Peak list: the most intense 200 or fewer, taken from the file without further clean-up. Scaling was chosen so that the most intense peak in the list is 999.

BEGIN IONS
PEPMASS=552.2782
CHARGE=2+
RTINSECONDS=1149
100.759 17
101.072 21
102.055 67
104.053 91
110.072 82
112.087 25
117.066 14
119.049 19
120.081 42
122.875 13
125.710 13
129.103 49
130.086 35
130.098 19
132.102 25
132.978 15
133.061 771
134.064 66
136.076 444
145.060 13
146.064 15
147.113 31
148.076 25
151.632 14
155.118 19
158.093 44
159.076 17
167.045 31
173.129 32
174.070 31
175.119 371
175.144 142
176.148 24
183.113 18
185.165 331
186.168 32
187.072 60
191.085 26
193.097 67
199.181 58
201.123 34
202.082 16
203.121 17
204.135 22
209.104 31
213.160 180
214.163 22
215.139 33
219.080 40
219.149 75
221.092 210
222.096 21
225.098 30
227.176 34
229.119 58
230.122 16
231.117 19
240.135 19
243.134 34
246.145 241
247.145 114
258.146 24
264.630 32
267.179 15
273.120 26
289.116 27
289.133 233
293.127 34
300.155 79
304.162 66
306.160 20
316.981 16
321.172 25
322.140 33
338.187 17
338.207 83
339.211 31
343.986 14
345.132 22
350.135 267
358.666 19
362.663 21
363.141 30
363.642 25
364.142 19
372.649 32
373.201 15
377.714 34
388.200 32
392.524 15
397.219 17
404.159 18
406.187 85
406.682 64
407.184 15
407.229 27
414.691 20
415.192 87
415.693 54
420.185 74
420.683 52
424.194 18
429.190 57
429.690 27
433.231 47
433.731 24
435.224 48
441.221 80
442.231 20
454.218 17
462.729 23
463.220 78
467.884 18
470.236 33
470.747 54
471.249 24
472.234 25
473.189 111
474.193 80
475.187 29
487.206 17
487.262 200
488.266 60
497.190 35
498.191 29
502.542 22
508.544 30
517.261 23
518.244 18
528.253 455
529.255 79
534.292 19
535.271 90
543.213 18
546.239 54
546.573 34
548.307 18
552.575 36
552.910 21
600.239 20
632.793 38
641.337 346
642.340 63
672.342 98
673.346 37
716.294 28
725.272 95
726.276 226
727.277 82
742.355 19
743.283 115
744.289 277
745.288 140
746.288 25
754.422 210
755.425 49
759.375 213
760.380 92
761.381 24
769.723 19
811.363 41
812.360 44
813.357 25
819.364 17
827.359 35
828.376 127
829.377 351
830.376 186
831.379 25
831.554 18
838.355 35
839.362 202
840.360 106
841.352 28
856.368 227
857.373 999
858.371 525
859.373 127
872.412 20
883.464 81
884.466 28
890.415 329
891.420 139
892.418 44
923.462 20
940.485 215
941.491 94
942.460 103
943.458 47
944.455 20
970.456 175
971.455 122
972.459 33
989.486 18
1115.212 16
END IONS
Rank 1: YGELISHER, 99%
PTMs: none
Molecular formula: C48H74N14O16
Monoisotopic mass: 1102.5407 Da
Error: +1.0 ppm
Explained intensity: 26%
From protein: Uncharacterized glycosyl hydrolase Rv3401 (Rv3401, P9WN13)
Order not shown by the fragments: none
Explained peaks: y4 = 528.25; Y immonium = 136.08; y1 = 175.12; y5 = 641.34; b3 = 350.14; y8 = 940.49; y6 = 754.42; b2 = 221.09; y8 13C = 941.49; H immonium = 110.07; y7 = 883.46; y3 = 441.22; y4 13C = 529.26; internal GEL = 300.16; b4 = 463.22; a2 = 193.10; E immonium = 102.06; y2 = 304.16; y5 13C = 642.34; y8++ = 470.75; y6 13C = 755.43; a4 = 435.22; y7-H2O++ = 433.23; y1-NH3 = 158.09; y6++ = 377.71; a3 = 322.14; y4++ = 264.63; y7 13C = 884.47; y5++ = 321.17; R-NH3 immonium = 112.09; y7-H2O++ 13C = 433.73; y8++ 13C = 471.25; b2 13C = 222.10; y7++ = 442.23; y8-NH3 = 923.46; y3-NH3 = 424.19

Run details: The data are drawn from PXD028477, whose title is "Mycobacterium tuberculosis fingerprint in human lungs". The study's record names Homo sapiens and Mycobacterium tuberculosis H37Rv. Sample conditions: material: exhaled breath condensate; extract: total protein, trypsin digest. The proteins were cleaved with trypsin. The instrument was Q Exactive HF-X.